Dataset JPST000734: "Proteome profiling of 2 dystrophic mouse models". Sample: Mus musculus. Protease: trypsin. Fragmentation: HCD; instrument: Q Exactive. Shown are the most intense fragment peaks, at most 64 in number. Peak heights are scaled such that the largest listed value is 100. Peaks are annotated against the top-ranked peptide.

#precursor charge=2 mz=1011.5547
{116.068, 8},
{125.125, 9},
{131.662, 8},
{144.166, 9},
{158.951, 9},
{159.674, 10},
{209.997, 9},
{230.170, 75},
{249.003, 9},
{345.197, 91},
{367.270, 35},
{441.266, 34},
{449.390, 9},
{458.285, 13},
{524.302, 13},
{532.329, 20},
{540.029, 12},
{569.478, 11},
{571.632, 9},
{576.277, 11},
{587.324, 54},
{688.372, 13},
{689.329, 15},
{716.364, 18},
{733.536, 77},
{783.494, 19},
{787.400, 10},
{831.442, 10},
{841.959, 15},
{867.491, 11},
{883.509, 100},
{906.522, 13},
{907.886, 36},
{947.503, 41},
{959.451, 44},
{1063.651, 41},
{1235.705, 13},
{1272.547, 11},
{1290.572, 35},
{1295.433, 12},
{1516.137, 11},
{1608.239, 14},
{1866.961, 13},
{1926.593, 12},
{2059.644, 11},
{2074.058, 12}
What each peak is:
733.536 y2
1063.651 y6
532.329 y6^2
1235.705 y8
345.197 b1
458.285 b2
587.324 b3
716.364 b4
787.400 b5
959.451 b7
688.372 a4
230.170 whole tag
Ranking:
1. [+229.1629]-DLEEAGDSGADK[+229.1629]K[+229.1629], 0.99
Precursor mass error: +3.1 ppm | Bond coverage: 7 of 12 | Protein's organism: Mus musculus | Residues whose order the peaks leave open: G6-D7, S8-D11